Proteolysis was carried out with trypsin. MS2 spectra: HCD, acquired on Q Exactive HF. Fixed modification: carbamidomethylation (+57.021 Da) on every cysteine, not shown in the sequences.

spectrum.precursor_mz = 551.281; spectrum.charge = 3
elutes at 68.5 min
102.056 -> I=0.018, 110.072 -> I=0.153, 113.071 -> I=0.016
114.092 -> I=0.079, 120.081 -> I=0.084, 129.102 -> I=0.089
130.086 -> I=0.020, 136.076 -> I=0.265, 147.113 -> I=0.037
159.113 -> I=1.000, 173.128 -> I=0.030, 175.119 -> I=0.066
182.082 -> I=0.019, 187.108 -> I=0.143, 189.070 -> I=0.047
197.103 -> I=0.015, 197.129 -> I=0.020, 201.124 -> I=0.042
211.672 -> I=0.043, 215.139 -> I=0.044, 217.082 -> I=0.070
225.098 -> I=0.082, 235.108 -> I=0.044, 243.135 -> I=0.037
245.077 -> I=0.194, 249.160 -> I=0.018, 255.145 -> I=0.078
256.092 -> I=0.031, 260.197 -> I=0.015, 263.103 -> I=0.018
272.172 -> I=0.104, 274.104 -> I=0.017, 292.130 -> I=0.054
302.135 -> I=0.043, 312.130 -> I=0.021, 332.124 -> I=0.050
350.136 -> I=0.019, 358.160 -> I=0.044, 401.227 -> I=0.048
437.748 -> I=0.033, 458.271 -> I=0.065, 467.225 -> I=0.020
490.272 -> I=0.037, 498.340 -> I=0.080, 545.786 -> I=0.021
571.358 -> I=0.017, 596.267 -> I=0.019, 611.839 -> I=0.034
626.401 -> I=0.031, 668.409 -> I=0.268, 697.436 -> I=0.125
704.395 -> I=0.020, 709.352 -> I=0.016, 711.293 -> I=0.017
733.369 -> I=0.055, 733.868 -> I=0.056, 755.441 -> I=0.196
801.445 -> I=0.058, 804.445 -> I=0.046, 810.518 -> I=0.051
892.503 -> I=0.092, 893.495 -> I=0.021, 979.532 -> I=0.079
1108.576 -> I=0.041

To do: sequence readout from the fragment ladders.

The precursor has m/z 551.281 and charge 3+, which gives a neutral mass of 1650.821 Da.

y ladder, starting at 19.018 for water plus a proton, read from the C-terminus:
y1 175.119: +156.101 = R
y2 272.172: +97.053 = P
y? 458.271: +186.099 = a mass that would fit W, or S + V
y? 571.358: +113.087 = L/I
y? 668.409: +97.051 = P
y? 755.441: +87.032 = S
y? 892.503: +137.062 = H
y? 979.532: +87.029 = S
y? 1108.576: +129.044 = E
From the last y ion up to MH+: 543.25 = a gap of unknown composition

For the b series, read from the N-terminus and start from a proton (1.007):
b2 187.108: +186.101 = a mass that would fit S + V
b3 302.135: +115.027 = D

The complement of y 1108.576 lies 242.12 from b 302.135: a mass that would fit E + L/I, or K + N

These singly charged ions give only part of the sequence: [186.101]D[242.12]ESHSPL[186.099]PR. I and L are not distinguished.

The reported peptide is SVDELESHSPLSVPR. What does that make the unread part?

- SV: calculated 186.100, observed 186.101
- EL: calculated 242.127, observed 242.12
- SV: calculated 186.100, observed 186.099
Its calculated mass is 1650.821 Da, and the precursor gives 1650.821.

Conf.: 99%
Annotation:
immonium E 102.056
immonium H 110.072
a2+ 159.113
internal LS-CO 173.128
y1+ 175.119
b2+ 187.108
internal SH-CO 197.103
internal VP 197.129
internal LS 201.124
internal EL-CO 215.139
internal ES 217.082
internal SH 225.098
internal EL 243.135
internal DE 245.077
y2-NH3+ 255.145
y2+ 272.172
b3+ 302.135
internal SHS 312.130
internal DEL 358.160
y8-H2O++ 437.748
y4+ 458.271
internal LESH 467.225
y9++ 490.272
y10-H2O++ 545.786
y5+ 571.358
y6+ 668.409
y13++ 733.369
y13++ M+1 733.868
y7+ 755.441
y8+ 892.503
y9+ 979.532
y10+ 1108.576